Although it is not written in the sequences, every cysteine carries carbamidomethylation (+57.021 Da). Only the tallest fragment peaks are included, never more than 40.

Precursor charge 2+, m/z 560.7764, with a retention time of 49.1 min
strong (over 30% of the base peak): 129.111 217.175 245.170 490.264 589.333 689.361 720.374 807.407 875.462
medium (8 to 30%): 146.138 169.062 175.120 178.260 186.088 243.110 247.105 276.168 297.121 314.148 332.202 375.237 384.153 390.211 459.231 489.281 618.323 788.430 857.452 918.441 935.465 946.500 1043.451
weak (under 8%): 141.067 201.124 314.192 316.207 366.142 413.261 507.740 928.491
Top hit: ANQSMVDVTR
Reliability: confident, 99%
Alternative assignments: none close
Mass error: +3.6 ppm; Backbone bonds with an ion: 8 of 9; Taxon: Rhizobium etli; Neutral mass: 1119.538 Da
Annotation: 169.062 [b2-NH3], 175.120 [y1], 186.088 [b2], 201.124 [internal VT], 243.110 [internal NQ], 276.168 [y2], 297.121 [b3-NH3], 314.148 [b3], 375.237 [y3], 384.153 [b4-NH3], 459.231 [y8-H2O^2], 490.264 [y4], 589.333 [y5], 720.374 [y6], 807.407 [y7], 918.441 [y8-NH3], 935.465 [y8]

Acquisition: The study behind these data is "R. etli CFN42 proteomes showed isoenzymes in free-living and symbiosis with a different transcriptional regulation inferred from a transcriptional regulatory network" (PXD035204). Taxon: Rhizobium etli CFN 42. The sample: strain: CFN42; material: bacteroids from root nodules; setting: symbiosis with Phaseolus vulgaris; time: 18 days post-inoculation. Enzyme: trypsin. The instrument in this experiment was LTQ; ions were fragmented by HCD.